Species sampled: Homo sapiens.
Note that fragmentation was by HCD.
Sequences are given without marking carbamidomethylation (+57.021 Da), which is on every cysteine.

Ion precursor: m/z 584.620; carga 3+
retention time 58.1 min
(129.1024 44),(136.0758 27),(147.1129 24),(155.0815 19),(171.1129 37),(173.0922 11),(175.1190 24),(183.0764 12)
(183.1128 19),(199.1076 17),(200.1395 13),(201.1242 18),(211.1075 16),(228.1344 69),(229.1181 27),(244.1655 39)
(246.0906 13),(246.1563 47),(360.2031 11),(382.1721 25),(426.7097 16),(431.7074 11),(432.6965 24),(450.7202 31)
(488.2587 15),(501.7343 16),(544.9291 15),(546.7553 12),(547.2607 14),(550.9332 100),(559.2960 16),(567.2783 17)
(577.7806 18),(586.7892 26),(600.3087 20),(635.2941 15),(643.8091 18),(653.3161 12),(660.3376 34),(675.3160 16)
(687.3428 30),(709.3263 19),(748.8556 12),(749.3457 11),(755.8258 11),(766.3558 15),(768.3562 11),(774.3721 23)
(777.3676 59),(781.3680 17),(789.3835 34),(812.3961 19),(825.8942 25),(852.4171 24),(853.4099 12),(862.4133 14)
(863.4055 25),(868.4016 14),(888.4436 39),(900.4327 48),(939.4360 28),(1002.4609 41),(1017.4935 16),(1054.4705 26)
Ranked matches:
* TPGNN(deam)LHEVETAQGQR	0.55
* TPGN(deam)NLHEVETAQGQR	0.45
Source protein: Probable RNA-binding protein EIF1AD (EIF1AD, Q8N9N8) | Protein positions: 33-48 | Protein's organism: Homo sapiens | Observed mass: 1750.838 Da
Peak assignments (best match): {"171.1129": "a2", "175.1190": "y1", "199.1076": "b2", "228.1344": "a3", "360.2031": "y3", "432.6965": "b8++", "488.2587": "y4", "546.7553": "b10++", "547.2607": "b10++ isotope", "550.9332": "y15+++", "559.2960": "y5", "577.7806": "y10++", "660.3376": "y6", "748.8556": "y13++", "768.3562": "y14-H2O++", "777.3676": "y14++", "789.3835": "y7", "825.8942": "y15++", "888.4436": "y8", "1017.4935": "y9"}